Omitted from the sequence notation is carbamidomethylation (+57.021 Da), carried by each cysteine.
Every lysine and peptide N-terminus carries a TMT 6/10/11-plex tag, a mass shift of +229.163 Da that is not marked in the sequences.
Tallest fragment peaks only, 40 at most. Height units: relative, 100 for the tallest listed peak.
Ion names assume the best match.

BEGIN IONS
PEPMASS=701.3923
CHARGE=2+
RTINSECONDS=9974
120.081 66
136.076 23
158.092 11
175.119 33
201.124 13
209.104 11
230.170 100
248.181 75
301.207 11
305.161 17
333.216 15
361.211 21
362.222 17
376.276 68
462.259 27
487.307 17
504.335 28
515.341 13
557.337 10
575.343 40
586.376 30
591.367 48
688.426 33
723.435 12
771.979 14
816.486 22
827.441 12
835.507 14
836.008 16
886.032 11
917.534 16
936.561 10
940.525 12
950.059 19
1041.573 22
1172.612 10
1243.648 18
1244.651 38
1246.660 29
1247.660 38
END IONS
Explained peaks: 175.119 (y1 +R); 827.441 (y6); 940.525 (y7 +I); 1041.573 (y8 +T); 361.211 (b1 +M); 462.259 (b2 +T); 575.343 (b3 +I); 688.426 (b4 +L); 816.486 (b5 +Q); 917.534 (b6 +T); 158.092 (y1-NH3); 305.161 (y2-NH3); 557.337 (b3-H2O); 333.216 (a1); 120.081 (immonium F); 136.076 (immonium Y); 230.170 (intact tag)
Best candidate: MTILQTYFR [0.99]
Chemical formula: C62[13C]4H105N14[15N]O16S
Precursor mass error: +0.8 ppm
Bond coverage: 7 of 8
Protein: V-type proton ATPase subunit G 1 (ATP6V1G1, O75348)
Residues: 81-89
Protein's organism: Homo sapiens
Observed mass: 1400.770 Da

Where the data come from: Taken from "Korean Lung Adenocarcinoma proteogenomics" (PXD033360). The biological source of the sample is Homo sapiens. Protein digestion was performed with trypsin. Run on Q Exactive, fragmented with HCD.